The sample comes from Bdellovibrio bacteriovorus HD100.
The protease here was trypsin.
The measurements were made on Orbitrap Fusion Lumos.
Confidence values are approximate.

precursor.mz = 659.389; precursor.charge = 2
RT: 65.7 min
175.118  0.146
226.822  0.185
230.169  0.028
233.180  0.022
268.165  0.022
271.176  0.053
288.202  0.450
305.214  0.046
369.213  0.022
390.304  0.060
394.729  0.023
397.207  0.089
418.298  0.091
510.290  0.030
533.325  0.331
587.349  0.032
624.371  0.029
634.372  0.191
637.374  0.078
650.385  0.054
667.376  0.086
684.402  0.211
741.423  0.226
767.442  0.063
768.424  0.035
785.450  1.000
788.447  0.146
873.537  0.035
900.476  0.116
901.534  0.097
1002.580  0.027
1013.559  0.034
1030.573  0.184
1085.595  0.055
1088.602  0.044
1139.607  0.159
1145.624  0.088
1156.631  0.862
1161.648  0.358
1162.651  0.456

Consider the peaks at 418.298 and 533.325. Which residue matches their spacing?
Peak-to-peak difference 115.027; matches aspartate (D), residue mass 115.027.

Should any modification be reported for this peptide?
Yes. Present: a TMTpro tag on the N-terminus.

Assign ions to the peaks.
m/z 175.12: y1+
m/z 268.17: internal PGL
m/z 271.18: y2-NH3+
m/z 288.20: y2+
m/z 305.21: cleaved tag
m/z 369.21: internal TPGL
m/z 390.30: a1+
m/z 397.21: internal PGLE
m/z 418.30: b1+
m/z 510.29: internal PGLEI
m/z 533.33: b2+
m/z 587.35: y5+
m/z 634.37: b3+
m/z 650.39: precursor-H2O++
m/z 667.38: y6-NH3+
m/z 684.40: y6+
m/z 767.44: y7-H2O+
m/z 768.42: y7-NH3+
m/z 785.45: y7+
m/z 788.45: b5+
m/z 873.54: a6+
m/z 900.48: y8+
m/z 901.53: b6+
m/z 1002.58: a7+
m/z 1030.57: b7+

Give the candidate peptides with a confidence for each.
(tmtpro)-LDTPGLEIR
Chance of being right: 0.99